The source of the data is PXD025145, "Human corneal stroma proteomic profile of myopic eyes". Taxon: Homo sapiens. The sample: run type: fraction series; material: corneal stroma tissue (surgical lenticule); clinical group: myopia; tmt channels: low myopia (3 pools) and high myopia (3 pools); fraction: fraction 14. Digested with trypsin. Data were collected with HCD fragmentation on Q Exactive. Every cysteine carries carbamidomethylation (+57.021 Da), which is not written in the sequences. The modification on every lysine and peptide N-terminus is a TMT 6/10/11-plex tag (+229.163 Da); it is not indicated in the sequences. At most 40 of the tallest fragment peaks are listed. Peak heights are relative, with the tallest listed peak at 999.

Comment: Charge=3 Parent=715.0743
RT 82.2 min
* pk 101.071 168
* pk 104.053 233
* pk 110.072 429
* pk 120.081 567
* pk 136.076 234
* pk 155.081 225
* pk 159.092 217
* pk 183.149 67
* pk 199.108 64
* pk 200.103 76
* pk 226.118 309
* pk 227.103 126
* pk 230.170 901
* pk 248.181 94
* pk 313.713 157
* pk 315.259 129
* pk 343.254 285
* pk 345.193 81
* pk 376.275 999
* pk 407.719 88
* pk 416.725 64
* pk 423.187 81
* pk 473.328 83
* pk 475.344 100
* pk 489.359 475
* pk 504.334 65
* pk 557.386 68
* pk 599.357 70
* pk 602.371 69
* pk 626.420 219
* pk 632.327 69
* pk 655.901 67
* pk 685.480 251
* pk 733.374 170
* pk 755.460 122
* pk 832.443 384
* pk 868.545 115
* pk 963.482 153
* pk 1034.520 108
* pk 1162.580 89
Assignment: LCETVMAQILEHLK - 99%
Modifications: only the fixed ones | Formula: C89[13C]8H165N21[15N]2O26S2 | Calculated mass: 2142.1947 Da | Matched intensity: 64% | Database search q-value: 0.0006 | Source protein: VPS35 endosomal protein-sorting factor-like (VPS35L, Q7Z3J2) | Residues: 863-876 | Organism: Homo sapiens | Precursor neutral mass: 2142.201 Da | Order not shown by the fragments: C2-E3
Peak assignments:
376.275,y1
489.359,y2
626.420,y3
313.713,y3++
755.460,y4
868.545,y5
343.254,b1
632.327,b3
733.374,b4
832.443,b5
963.482,b6
1034.520,b7
1162.580,b8
315.259,a1
200.103,int AQ
101.071,imm Q
104.053,imm M
110.072,imm H
230.170,cleaved tag